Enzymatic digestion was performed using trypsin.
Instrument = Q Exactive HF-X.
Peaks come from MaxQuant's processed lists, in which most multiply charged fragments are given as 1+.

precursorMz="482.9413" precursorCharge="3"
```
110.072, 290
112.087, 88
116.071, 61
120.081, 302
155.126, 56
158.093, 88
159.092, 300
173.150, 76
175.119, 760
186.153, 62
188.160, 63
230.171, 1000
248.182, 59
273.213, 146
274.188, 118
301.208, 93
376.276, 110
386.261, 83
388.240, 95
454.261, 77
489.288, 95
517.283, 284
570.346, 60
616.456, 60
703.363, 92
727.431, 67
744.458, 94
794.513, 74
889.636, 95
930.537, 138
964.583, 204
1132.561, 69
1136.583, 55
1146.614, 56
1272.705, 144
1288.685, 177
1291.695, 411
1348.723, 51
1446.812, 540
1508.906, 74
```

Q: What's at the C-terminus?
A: Arginine, symbol R.

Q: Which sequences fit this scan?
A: [TMT6plex]-ASEWPK[TMT6plex]DR
Match confidence: 0.99

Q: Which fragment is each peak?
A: 175.119: y_1+; 744.458: y_4+; 930.537: y_5+; 1146.614: y_7+; 301.208: b_1+; 388.240: b_2+; 517.283: b_3+; 703.363: b_4+; 1272.705: b_7+; 158.093: y_1-NH3+; 727.431: y_4-NH3+; 273.213: a_1+; 489.288: a_3+; 1446.812: precursor+; 570.346: int PK[TMT6plex]D; 112.087: imm(R-NH3); 159.092: imm(W); 230.171: intact tag

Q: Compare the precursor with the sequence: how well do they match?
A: The error is -0.8 ppm, given a calculated m/z of 482.9417.

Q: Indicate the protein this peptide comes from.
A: Chromodomain-helicase-DNA-binding protein 8 (CHD8, Q9HCK8), residues 2151 to 2158.